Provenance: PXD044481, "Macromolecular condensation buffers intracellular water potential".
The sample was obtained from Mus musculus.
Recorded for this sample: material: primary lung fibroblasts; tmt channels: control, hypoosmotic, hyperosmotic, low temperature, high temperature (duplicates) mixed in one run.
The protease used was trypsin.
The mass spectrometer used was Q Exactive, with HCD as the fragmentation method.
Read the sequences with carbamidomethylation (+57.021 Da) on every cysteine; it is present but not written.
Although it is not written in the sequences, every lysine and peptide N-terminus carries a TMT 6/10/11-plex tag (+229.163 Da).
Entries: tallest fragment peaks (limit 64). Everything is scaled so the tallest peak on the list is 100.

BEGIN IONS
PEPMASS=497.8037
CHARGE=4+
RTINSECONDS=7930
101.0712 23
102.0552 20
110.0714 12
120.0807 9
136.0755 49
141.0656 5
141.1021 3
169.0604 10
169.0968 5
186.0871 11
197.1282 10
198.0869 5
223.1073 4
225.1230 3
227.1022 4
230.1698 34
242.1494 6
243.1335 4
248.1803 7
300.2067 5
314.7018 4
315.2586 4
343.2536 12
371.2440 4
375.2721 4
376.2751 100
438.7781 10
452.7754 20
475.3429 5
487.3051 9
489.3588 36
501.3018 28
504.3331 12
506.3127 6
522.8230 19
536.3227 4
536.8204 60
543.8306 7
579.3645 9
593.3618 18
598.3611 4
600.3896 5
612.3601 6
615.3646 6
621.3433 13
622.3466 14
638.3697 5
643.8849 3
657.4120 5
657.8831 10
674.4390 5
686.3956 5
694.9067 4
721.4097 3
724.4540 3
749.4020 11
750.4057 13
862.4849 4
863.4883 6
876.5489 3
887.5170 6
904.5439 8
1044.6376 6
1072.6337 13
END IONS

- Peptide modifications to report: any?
  Negative.

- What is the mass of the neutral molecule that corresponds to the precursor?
  1987.186 Da; that is (m/z − 1.00728) times 4.

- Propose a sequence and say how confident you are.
  LRELYPALEGQLK
Chance of being right: 99%
Other candidates: none

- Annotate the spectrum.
  376.2751 = y1, 489.3588 = y2, 674.4390 = y4, 343.2536 = b1, 314.7018 = b3++, 371.2440 = b4++, 904.5439 = b5, 452.7754 = b5++, 501.3018 = b6++, 1072.6337 = b7, 536.8204 = b7++, 593.3618 = b8++, 657.8831 = b9++, 686.3956 = b10++, 600.3896 = y3-NH3, 657.4120 = y4-NH3, 724.4540 = b4-NH3, 887.5170 = b5-NH3, 315.2586 = a1, 876.5489 = a5, 1044.6376 = a7, 141.1021 = internal-PA-CO, 169.0968 = internal-PA, 186.0871 = internal-GQ, 225.1230 = internal-EL-H2O, 242.1494 = internal-QL, 243.1335 = internal-EL, 101.0712 = immonium Q, 102.0552 = immonium E, 136.0755 = immonium Y, 230.1698 = whole tag